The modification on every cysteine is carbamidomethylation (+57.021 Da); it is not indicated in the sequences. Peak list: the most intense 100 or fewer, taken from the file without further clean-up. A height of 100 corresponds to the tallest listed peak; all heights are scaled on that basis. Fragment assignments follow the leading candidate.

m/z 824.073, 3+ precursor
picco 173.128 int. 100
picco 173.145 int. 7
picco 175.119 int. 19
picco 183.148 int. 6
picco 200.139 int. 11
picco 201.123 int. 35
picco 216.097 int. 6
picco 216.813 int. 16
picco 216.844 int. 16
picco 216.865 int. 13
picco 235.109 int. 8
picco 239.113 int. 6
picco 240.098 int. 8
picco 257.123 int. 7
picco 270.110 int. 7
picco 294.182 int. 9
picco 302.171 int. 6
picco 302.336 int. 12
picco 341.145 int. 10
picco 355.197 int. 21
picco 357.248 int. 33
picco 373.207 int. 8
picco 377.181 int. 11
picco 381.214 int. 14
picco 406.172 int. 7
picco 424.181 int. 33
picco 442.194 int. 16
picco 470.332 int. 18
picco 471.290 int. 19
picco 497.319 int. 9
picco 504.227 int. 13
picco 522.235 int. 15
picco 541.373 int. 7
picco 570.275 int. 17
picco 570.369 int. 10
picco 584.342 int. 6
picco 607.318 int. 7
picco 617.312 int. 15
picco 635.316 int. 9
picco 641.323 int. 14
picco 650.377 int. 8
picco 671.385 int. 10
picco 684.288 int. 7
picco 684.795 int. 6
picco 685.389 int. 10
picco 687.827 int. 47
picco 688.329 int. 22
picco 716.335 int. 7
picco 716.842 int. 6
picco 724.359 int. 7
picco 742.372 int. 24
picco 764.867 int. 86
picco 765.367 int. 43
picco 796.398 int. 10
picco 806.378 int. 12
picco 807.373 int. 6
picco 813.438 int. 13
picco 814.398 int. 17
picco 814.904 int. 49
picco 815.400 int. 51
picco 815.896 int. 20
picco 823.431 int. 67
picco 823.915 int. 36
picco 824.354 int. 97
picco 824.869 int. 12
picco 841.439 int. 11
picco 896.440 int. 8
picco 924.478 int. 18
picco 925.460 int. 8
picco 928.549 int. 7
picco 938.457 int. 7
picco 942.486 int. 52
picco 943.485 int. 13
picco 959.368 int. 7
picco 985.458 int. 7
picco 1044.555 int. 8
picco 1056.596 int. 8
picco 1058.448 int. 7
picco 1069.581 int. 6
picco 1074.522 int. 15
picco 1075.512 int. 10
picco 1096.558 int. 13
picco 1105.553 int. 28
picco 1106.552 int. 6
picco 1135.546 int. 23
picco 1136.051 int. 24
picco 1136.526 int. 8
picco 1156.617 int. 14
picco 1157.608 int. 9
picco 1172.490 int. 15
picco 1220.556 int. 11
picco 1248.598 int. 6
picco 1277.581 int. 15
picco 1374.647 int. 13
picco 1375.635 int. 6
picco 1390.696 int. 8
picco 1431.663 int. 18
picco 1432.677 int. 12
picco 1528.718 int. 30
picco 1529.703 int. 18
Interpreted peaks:
ion	m/z
a2	173.128
AK internal	200.139
b2	201.123
PGD internal	270.110
b3	302.171
PDQ internal	341.145
b4-H2O	355.197
y3	357.248
b4	373.207
PGPGD internal	424.181
PDQT internal	442.194
y4	471.290
b13-NH3++	617.312
y6	685.389
y12++	687.827
y12++ 13C	688.329
y13++	716.335
y13++ 13C	716.842
b15++	764.867
b15++ 13C	765.367
y15-H2O++	806.378
y7	813.438
b8	841.439
b9-H2O	924.478
b9-NH3	925.460
b9	942.486
b9 13C	943.485
y18++	985.458
b11	1096.558
y9	1105.553
y9 13C	1106.552
y21++	1135.546
y21++ 13C	1136.051
y11	1277.581
y12	1374.647
y13	1431.663
y13 13C	1432.677
b15	1528.718
Proposed sequence: TVTAKPDQTPGPGDYEQDVNPIK (0.99)
Molecular formula: C107H168N28O39 | Calculated mass: 2469.2023 Da | Intensity explained: 49% | Order not shown by the fragments: T1-V2, P6-Q8, G13-D14, D18-V19, P21-K23

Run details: Source organism: Giardia duodenalis assemblage B. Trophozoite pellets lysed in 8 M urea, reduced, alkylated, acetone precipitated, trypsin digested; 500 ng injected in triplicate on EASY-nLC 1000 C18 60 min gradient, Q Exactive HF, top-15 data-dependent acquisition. Experimental condition: strain: WBC6; material: trophozoites; genotype: wild type (untransfected); medium: modified TYI-S-33. Enzyme: trypsin. Note that the data were acquired on Q Exactive HF with HCD fragmentation.